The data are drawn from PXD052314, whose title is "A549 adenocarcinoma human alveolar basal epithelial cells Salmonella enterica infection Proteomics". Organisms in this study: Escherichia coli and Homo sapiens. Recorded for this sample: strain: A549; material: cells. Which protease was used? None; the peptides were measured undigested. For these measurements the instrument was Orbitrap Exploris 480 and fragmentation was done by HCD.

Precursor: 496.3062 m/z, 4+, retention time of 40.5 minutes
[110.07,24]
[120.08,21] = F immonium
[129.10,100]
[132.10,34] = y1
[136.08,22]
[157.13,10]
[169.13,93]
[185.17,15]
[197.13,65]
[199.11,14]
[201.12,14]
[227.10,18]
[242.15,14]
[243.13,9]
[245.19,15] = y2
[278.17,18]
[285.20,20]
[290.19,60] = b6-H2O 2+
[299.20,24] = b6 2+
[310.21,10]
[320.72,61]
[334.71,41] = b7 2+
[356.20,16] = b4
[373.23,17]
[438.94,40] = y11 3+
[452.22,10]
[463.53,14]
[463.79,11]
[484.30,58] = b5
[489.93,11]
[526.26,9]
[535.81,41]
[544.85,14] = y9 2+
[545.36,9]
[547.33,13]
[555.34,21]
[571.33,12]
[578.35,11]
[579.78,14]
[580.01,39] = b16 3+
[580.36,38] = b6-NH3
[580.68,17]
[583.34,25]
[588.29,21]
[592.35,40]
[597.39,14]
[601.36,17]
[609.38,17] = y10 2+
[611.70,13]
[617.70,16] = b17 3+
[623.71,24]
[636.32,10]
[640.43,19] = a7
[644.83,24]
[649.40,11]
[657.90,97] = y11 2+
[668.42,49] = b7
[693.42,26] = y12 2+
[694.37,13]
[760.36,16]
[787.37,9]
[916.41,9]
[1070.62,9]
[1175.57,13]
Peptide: GRAAKLAPEFAKRNVKLI
Certainty: strong, 90%
PTMs: none; Calculated monoisotopic mass: 1981.1949 Da; Error: +0.4 ppm; Explained intensity: 39%; Backbone bonds with an ion: 8 of 17; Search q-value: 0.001; Species: Homo sapiens; Measured neutral mass: 1981.196 Da
Likely also present: PVISAEKAYHEQL, 3+, precursor 495.60. Ions: b2 197.13; b3 310.21; y4 526.26; y6 760.36; y10 1175.57